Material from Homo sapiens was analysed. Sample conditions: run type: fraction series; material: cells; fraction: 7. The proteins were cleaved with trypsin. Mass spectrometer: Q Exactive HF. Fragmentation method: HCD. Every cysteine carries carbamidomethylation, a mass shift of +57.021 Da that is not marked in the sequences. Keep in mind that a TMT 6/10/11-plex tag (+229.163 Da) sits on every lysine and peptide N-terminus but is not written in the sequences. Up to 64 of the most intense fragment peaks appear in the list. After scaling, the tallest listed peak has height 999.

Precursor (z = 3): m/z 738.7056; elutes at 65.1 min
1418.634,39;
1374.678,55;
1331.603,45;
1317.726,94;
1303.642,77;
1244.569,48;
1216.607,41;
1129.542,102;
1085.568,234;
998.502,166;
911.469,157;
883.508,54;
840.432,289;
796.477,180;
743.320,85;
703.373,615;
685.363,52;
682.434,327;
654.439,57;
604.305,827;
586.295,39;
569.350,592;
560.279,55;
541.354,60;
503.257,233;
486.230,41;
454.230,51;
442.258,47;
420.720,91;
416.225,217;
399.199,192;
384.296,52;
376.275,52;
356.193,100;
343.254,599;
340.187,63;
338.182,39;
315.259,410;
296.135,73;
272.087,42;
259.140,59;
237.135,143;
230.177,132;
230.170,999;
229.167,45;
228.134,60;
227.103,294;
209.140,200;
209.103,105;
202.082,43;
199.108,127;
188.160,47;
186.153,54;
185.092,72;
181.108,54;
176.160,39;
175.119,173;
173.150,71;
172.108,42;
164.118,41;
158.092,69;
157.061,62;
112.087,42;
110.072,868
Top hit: IPEINSSDMSAHVTSPSGR (confidence 99%)
Calculated monoisotopic mass: 2213.0949 Da
Precursor mass error: +0.0 ppm
Backbone bonds with an ion: 15 of 18
Protein match: Filamin-B (FLNB, O75369)
Location: 2121-2139
Precursor neutral mass: 2213.095 Da
Ions assigned: 175.119 [y1], 416.225 [y4], 503.257 [y5], 604.305 [y6], 703.373 [y7], 840.432 [y8], 420.720 [y8(2+)], 911.469 [y9], 998.502 [y10], 1129.542 [y11], 1244.569 [y12], 1331.603 [y13], 1418.634 [y14], 343.254 [b1], 569.350 [b3], 682.434 [b4], 796.477 [b5], 883.508 [b6], 1085.568 [b8], 1216.607 [b9], 1303.642 [b10], 1374.678 [b11], 158.092 [y1-NH3], 399.199 [y4-NH3], 486.230 [y5-NH3], 586.295 [y6-H2O], 685.363 [y7-H2O], 315.259 [a1], 541.354 [a3], 654.439 [a4], 181.108 [internal AH-CO], 185.092 [internal SP], 199.108 [internal PE-CO], 202.082 [internal NS], 209.103 [internal AH], 209.140 [internal HV-CO], 227.103 [internal PE], 228.134 [internal IN], 237.135 [internal HV], 296.135 [internal SAH], 338.182 [internal HVT], 340.187 [internal PEI], 454.230 [internal PEIN], 110.072 [imm(H)], 112.087 [imm(R-NH3)], 230.170 [tag ion]